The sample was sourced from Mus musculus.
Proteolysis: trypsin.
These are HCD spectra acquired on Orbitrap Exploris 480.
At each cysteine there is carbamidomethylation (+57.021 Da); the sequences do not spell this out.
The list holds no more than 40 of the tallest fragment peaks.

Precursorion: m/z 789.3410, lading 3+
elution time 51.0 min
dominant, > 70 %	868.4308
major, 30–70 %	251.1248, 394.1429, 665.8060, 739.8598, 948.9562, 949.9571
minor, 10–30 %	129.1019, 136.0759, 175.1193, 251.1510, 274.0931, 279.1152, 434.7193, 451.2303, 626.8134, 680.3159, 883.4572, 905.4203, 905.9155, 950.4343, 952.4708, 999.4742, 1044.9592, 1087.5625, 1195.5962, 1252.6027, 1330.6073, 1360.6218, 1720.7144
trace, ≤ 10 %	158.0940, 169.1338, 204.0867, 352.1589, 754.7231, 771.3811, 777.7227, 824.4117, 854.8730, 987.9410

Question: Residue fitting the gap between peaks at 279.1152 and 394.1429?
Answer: Taking the difference yields 115.0277, in agreement with aspartate (D), residue mass 115.0269.

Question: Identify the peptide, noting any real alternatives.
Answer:
#1 MFDYTDDPEGPVMPGSHSVER: 0.99

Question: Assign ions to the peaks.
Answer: 868.4308 y8, 739.8598 y14 2+, 251.1248 a2, 394.1429 b3, 999.4742 y9, 434.7193 y8 2+, 905.9155 y17 2+ isotope, 1195.5962 y11, 626.8134 y12 2+, 136.0759 imm(Y), 175.1193 y1, 279.1152 b2, 1252.6027 y12, 905.4203 y17 2+, 771.3811 y7, 854.8730 y16 2+, 158.0940 y1-NH3

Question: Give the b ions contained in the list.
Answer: b2 and b3.

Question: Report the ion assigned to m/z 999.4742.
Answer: At m/z 999.4742 the ion is y9, which denotes the last 9 residues (MPGSHSVER), charge 1+.

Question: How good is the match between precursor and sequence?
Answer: The expected m/z is 789.3403, making the error +0.9 ppm.

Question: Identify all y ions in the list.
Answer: y1, y7, y8, y9, y11, y12, y14, y16 and y17.